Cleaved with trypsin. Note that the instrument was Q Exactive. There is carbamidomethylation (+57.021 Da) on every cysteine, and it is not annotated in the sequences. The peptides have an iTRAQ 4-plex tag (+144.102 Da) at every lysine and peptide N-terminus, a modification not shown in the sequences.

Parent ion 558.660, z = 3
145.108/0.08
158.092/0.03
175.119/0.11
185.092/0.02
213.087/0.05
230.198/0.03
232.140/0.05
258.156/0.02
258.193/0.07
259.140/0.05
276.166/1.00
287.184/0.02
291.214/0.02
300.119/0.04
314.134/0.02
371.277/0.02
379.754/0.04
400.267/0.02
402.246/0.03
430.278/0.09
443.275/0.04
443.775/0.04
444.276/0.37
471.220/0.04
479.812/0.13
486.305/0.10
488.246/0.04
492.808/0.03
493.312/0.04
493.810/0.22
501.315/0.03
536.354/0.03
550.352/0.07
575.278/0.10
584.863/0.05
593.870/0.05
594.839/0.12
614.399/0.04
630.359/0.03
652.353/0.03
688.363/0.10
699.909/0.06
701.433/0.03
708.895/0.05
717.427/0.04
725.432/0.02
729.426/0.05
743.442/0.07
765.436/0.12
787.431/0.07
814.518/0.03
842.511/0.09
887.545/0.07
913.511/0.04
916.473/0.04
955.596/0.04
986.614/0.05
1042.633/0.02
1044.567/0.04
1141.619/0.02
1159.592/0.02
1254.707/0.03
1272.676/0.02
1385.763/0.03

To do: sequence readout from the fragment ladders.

Precursor: m/z 558.660; charge: 3+; neutral mass: 1672.958 Da.

Take water plus a proton (19.018) as the start and read the y series from the C-terminus:
y1 175.119: +156.101 = R
y2 276.166: +101.047 = T
y4 488.246: +212.080 = a gap consistent with D + P
y5 575.278: +87.032 = S
y6 688.363: +113.085 = L/I
y7 787.431: +99.068 = V
y8 916.473: +129.042 = E
Step from the last y ion to MH+: 757.49 = a gap that this step does not resolve

b ladder from the N-terminus, baseline proton = 1.007:
b1 258.193: +257.186 = L/I with the terminal +144.10
b2 371.277: +113.084 = L/I
b3 486.305: +115.028 = D
b5 887.545: +401.240 = a gap consistent with E + K(+144.10)
b6 986.614: +99.069 = V

From b 486.305, y 916.473 and the neutral mass: 272.19 = K(+144.10)

These steps get as far as LLDKEVLS[gap 212.080]TR, leaving the gaps open. I and L are not distinguished.

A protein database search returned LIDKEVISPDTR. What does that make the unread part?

PD weighs 212.080, for the gap of 212.080.
Whole peptide: calculated 1672.960 Da, measured 1672.958.

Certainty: 99%
Assignments: 145.11: cleaved tag, 158.09: y1-NH3+, 175.12: y1+, 185.09: internal-SP, 213.09: internal-PD, 230.20: a1+, 258.16: y2-H2O+, 258.19: b1+, 259.14: y2-NH3+, 276.17: y2+, 300.12: internal-SPD, 314.13: internal-PDT, 371.28: b2+, 379.75: b4++, 402.25: internal-KE, 444.28: b5++, 471.22: y4-NH3+, 486.31: b3+, 488.25: y4+, 493.81: b6++, 501.32: internal-IDK, 550.35: b7++, 575.28: y5+, 584.86: b8-H2O++, 593.87: b8++, 594.84: y9++, 614.40: internal-KEVI, 630.36: internal-IDKE, 652.35: y10++, 688.36: y6+, 699.91: b10++, 708.90: y11++, 787.43: y7+, 887.55: b5+, 916.47: y8+, 986.61: b6+